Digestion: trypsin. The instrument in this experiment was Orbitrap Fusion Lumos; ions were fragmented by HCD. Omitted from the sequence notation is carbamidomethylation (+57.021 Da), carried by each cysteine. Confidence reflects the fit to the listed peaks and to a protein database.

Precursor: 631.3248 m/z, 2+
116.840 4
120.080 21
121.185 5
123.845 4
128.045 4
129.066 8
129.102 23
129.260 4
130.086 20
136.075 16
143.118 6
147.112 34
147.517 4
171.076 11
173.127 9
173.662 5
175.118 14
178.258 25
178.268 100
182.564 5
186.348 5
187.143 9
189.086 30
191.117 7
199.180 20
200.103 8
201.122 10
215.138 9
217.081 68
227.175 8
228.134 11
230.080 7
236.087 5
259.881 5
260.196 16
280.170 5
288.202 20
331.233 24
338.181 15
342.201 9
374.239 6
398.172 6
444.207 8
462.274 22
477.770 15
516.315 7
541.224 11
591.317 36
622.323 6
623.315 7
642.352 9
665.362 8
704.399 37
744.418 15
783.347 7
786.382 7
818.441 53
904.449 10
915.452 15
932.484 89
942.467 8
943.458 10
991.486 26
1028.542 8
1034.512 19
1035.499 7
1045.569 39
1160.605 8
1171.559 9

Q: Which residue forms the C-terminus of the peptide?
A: Residue: lysine (K).

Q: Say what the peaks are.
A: y1 +K (147.112), y2 +I (260.196), y3 +A (331.233), y4 +M (462.274), y5 +E (591.317), y6 +L (704.399), y7 +N (818.441), y8 +N (932.484), y9 +L (1045.569), y10 +D (1160.605), b2 +TD (217.081), b4 +LN (444.207), y1-H2O (129.102), y1-NH3 (130.086), y8-NH3 (915.452), y9-NH3 (1028.542), b5-NH3 (541.224), b7-NH3 (783.347), a2 (189.086), precursor-H2O++ (622.323), int(LN) (228.134)

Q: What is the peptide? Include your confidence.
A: TDLNNLEMAIK - 0.99
Further peaks fit a co-eluting peptide: LGVSCEVIDLR [z=2] - y1 (175.118), y2 (288.202), y4 (516.315), y6 (744.418), y7 (904.449), y8 (991.486)